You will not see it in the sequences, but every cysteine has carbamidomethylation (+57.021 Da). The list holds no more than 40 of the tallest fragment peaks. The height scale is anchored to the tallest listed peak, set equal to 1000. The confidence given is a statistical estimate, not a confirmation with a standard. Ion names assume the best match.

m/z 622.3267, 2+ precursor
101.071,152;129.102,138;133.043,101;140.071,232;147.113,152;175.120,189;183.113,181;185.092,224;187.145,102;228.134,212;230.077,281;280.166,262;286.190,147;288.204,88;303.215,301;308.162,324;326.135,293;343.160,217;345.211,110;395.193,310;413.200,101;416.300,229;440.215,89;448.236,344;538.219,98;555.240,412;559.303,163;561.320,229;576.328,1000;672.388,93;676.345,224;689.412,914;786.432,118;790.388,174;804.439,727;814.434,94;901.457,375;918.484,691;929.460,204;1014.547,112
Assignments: 101.07 [immonium Q], 129.10 [y1-18], 133.04 [immonium C(cam)], 147.11 [y1], 185.09 [a2], 228.13 [internal LN], 230.08 [internal ND], 286.19 [y2-17], 303.22 [y2], 308.16 [b3-18], 343.16 [internal LND], 345.21 [y5^2+], 416.30 [y3], 440.22 [b4], 538.22 [b5-17], 555.24 [b5], 559.30 [y4-17], 576.33 [y4], 672.39 [y5-17], 689.41 [y5], 786.43 [y6-18], 804.44 [y6], 901.46 [y7-17], 918.48 [y7], 1014.55 [y8-17]
Ranked matches:
- [Gln->pyro-Glu]-QTLNDICLRK 99%
Elemental formula: C52H90N16O17S
Precursor error: -0.2 ppm
Intensity explained: 71%
Bond coverage: 7 of 9
Measured neutral mass: 1242.639 Da

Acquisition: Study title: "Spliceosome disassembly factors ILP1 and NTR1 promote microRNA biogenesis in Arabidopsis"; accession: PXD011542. Species of origin: Arabidopsis thaliana. Experimental condition: material: flowers; genotype: ILP1-GFP transgenic; treatment: pull-down with ILP1-GFP bait; extract: GFP-Trap immunoprecipitate. Digest: trypsin. The instrument was LTQ Orbitrap Elite, and the fragmentation method was HCD.